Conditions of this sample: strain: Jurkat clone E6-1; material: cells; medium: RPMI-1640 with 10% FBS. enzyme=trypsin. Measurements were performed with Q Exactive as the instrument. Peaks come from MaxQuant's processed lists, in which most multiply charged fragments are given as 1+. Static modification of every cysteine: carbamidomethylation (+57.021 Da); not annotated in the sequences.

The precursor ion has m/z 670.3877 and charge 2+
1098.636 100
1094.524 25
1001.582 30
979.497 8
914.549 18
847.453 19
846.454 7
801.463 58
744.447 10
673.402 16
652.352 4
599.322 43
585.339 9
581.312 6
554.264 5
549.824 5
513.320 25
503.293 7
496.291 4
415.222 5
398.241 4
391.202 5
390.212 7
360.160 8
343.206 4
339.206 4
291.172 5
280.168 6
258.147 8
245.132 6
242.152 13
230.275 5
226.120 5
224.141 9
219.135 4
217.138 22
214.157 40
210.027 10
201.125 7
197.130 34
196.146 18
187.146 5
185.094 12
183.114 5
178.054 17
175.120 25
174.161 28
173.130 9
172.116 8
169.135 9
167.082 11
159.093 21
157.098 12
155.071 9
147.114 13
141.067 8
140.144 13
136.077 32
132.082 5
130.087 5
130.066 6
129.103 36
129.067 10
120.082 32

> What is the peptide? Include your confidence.
QLPSLGAGLLQSR - 99%

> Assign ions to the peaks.
1098.636 is y11, 801.463 is y8, 214.157 is a2, 1001.582 is y10, 175.120 is y1, 914.549 is y9, 673.402 is y6, 242.152 is b2, 744.447 is y7, 224.141 is b2-H2O, 258.147 is internal-SLG, 390.212 is y3, 503.293 is y4, 549.824 is y11++, 339.206 is b3

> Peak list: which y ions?
y1, y3, y4, y6, y7, y8, y9, y10 and y11.

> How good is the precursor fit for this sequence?
The calculated value is m/z 670.3883, and the resulting error is -0.8 ppm.

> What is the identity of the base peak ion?
The peak at m/z 1098.636 comes from y11, that is, the last 11 residues (PSLGAGLLQSR), charge 1+.